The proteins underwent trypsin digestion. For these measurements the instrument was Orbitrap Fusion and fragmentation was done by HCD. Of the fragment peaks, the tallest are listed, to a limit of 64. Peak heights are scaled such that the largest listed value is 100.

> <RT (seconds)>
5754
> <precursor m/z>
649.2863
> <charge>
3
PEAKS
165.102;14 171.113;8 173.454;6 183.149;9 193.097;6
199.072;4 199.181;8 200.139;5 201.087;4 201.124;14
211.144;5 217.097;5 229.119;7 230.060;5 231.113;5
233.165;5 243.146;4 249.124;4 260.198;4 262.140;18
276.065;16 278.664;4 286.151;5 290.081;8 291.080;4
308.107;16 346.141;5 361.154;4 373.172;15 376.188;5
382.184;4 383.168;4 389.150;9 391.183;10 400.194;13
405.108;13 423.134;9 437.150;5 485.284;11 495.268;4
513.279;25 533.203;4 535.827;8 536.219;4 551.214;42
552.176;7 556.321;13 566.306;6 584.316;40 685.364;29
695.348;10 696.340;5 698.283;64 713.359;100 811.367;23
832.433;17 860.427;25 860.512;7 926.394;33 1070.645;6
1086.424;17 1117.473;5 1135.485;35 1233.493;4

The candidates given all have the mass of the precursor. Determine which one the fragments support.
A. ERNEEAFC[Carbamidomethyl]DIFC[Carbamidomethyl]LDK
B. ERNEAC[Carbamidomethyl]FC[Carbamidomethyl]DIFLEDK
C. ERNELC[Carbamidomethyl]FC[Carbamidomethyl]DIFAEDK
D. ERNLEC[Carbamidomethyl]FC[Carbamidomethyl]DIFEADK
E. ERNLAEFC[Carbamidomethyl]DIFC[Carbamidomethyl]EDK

Choice E, ERNLAEFC[Carbamidomethyl]DIFC[Carbamidomethyl]EDK. How many b and y ions does each candidate match? 3 for A, 4 for B, 4 for C, 4 for D and 15 for E.

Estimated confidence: almost certain
Interpreted peaks:
262.140 → y2
391.183 → y3
551.214 → y4
698.283 → y5
811.367 → y6
926.394 → y7
1086.424 → y8
1233.493 → y9
286.151 → b2
400.194 → b3
513.279 → b4
584.316 → b5
713.359 → b6
860.427 → b7
1135.485 → b9
373.172 → y3-H2O
533.203 → y4-H2O
382.184 → b3-H2O
383.168 → b3-NH3
495.268 → b4-H2O
566.306 → b5-H2O
695.348 → b6-H2O
1117.473 → b9-H2O
485.284 → a4
556.321 → a5
685.364 → a6
832.433 → a7
201.087 → int AE
201.124 → int DI-CO
229.119 → int DI
276.065 → int C[Carbamidomethyl]D
290.081 → int C[Carbamidomethyl]E
308.107 → int FC[Carbamidomethyl]
376.188 → int DIF
389.150 → int C[Carbamidomethyl]DI
405.108 → int C[Carbamidomethyl]ED
423.134 → int FC[Carbamidomethyl]D
437.150 → int EFC[Carbamidomethyl]
536.219 → int FC[Carbamidomethyl]DI
552.176 → int EFC[Carbamidomethyl]D